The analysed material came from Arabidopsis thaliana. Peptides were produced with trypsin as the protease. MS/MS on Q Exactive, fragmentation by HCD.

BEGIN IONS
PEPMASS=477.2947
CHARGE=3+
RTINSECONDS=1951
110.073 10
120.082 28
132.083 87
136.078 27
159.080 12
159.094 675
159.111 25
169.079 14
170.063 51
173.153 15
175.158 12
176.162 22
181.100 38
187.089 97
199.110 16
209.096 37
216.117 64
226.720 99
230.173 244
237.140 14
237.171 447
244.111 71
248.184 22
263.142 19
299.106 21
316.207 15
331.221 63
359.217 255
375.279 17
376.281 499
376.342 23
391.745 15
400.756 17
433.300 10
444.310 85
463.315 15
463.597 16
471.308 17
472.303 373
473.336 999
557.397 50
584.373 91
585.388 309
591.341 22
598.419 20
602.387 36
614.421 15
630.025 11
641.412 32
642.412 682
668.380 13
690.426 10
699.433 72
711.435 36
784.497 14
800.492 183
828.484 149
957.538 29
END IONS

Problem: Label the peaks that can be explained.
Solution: 376.28: y1 +K(tmt); 473.34: y2 +P; 237.17: y2++; 359.22: b1 +(tmt)-E; 472.30: b2 +L; 585.39: b3 +L; 642.41: b4 +G; 957.54: b6 +WE; 584.37: y3-H2O; 331.22: a1; 444.31: a2; 557.40: a3; 614.42: a4; 216.12: GW-CO internal; 244.11: GW internal; 159.09: immonium W; 230.17: cleaved tag

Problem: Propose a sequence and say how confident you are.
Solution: {"(tmt)-ELLGWEPK(tmt)": "99%"}

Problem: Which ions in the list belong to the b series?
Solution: b1, b2, b3, b4 and b6.

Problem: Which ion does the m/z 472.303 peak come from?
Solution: m/z 472.303 is identified as b2, representing the first 2 residues (EL), charge 1+.

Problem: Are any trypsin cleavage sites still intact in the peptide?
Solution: No missed sites.